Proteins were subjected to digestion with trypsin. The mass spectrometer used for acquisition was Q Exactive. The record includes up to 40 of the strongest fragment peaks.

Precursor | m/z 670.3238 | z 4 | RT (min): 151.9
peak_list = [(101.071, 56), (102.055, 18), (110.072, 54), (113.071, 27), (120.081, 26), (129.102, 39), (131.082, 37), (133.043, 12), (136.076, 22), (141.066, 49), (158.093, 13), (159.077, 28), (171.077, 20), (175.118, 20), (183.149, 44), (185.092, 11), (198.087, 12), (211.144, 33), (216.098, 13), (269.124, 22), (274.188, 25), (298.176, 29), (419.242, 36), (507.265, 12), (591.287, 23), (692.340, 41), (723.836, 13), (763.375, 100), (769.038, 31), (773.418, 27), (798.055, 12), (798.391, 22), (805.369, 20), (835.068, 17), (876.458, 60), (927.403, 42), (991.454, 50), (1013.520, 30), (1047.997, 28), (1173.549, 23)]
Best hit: GTQSPIIKDEYC[+57.0215]LC[+57.0215]HLATGDMLR
Certainty: 99%
PTMs: carbamidomethylation on C12 and carbamidomethylation on C14; Elemental formula: C113H184N32O37S3; Precursor mass error: -0.1 ppm; Bonds covered: 16 of 22; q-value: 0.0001; Order taken from the database: G1-T2, P5-I6, D9-E10, C12-L13, G19-D20, M21-L22
Ion assignments:
ion	m/z
Imm-Q	101.07
Imm-E	102.06
Imm-H	110.07
a(2)	131.08
Imm-C(cam)	133.04
Imm-Y	136.08
b(2)-H2O	141.07
y(1)-NH3	158.09
b(2)	159.08
y(1)	175.12
int. PI-CO	183.15
int. SP	185.09
int. QS-H2O	198.09
int. PI	211.14
int. QS	216.10
b(3)-H2O	269.12
int. SPI	298.18
y(3)	419.24
y(9)²⁺	507.27
y(5)	591.29
y(6)	692.34
y(12)²⁺	723.84
y(7)	763.38
y(19)³⁺	769.04
y(20)³⁺	798.06
y(20)³⁺ iso1	798.39
y(13)²⁺	805.37
y(8)	876.46
y(15)²⁺	927.40
y(16)²⁺	991.45
y(9)	1013.52
y(17)²⁺	1048.00
y(10)	1173.55